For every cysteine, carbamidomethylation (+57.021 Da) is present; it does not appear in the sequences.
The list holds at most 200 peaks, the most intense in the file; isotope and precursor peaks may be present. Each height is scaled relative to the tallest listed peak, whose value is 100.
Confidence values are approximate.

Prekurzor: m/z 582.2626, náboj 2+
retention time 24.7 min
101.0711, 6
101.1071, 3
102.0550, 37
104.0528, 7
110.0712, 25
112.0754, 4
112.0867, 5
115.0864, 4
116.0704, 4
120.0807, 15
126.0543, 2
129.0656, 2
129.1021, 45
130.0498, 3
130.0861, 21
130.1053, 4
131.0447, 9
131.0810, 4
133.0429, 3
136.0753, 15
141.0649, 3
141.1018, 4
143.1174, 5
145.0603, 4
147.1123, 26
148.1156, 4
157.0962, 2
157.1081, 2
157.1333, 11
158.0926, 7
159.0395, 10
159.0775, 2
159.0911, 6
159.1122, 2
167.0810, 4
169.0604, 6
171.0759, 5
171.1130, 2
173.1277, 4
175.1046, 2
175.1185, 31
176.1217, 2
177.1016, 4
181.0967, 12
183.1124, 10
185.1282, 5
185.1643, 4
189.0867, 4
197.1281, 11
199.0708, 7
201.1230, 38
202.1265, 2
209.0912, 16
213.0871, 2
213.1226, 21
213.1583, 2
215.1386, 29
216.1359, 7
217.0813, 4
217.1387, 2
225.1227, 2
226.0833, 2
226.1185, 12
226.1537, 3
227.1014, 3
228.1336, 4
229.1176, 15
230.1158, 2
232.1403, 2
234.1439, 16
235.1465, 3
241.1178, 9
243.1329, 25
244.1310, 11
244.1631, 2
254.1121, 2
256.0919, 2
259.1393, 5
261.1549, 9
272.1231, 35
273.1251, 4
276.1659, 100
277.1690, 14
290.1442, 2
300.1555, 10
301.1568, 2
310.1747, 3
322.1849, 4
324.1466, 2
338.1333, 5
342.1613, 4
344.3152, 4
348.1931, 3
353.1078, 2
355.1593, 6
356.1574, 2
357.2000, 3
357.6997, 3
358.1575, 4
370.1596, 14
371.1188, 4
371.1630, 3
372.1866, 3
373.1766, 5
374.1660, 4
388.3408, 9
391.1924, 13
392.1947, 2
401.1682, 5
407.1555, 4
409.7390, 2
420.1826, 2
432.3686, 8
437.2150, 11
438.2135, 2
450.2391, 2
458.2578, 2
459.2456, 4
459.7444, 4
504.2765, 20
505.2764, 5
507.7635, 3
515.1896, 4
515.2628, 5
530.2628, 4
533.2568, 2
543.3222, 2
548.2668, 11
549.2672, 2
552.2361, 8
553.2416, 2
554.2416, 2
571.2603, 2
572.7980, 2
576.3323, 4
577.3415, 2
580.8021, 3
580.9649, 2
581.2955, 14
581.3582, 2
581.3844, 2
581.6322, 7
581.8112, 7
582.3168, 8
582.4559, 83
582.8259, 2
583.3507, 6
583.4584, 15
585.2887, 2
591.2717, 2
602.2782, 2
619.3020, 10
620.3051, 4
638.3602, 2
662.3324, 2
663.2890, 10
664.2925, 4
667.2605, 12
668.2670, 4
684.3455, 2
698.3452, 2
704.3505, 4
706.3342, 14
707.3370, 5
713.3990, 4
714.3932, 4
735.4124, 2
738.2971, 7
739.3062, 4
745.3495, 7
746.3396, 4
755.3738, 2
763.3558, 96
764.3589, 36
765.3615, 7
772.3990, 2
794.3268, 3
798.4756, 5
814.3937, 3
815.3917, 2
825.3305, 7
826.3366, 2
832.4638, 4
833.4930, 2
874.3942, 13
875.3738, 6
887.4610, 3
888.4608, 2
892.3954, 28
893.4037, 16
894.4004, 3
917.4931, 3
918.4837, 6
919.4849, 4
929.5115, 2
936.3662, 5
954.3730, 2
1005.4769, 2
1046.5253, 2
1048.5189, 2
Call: [Carbamyl]-DLEGSDIDTR
Est. probability: 0.99
Modifications: carbamylation on the N-terminus
Molecular formula: C45H74N14O22
Mass error: +0.4 ppm
Bonds covered: 9 of 9
From protein: Exportin-2 (CSE1L, P55060)
Location: 373-382
Organism: Homo sapiens
Neutral mass: 1162.511 Da
Peak annotations:
y1 +R: 175.1185
y2 +T: 276.1659
y3 +D: 391.1924
y4 +I: 504.2765
y5 +D: 619.3020
y6 +S: 706.3342
y7 +G: 763.3558
y8 +E: 892.3954
y9 +L: 1005.4769
b1 +[Carbamyl]-D: 159.0395
b2 +L: 272.1231
b3 +E: 401.1682
y1-H2O: 157.1081
y1-NH3: 158.0926
y2-NH3: 259.1393
y3-NH3: 374.1660
y5-NH3: 602.2782
y7-H2O: 745.3495
y8-H2O: 874.3942
y8-NH3: 875.3738
b2-H2O: 254.1121
a1: 131.0447
a2: 244.1310
internal LEG: 300.1555
imm. E: 102.0550
imm. R-NH3: 112.0867
y1 M+1: 176.1217
b2 M+1: 273.1251
y2 M+1: 277.1690
internal LEG M+1: 301.1568
y3 M+1: 392.1947
y4 M+1: 505.2764
y5 M+1: 620.3051
y6 M+1: 707.3370
y7 M+1: 764.3589
y7 M+2: 765.3615
y8 M+1: 893.4037
y8 M+2: 894.4004

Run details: Organism: Homo sapiens. Recorded for this sample: run type: fraction series; strain: MHCC97H; material: cells; health: hepatocellular carcinoma; method: Q Exactive, data-dependent LC-MS/MS. Ion dissociation was performed by HCD.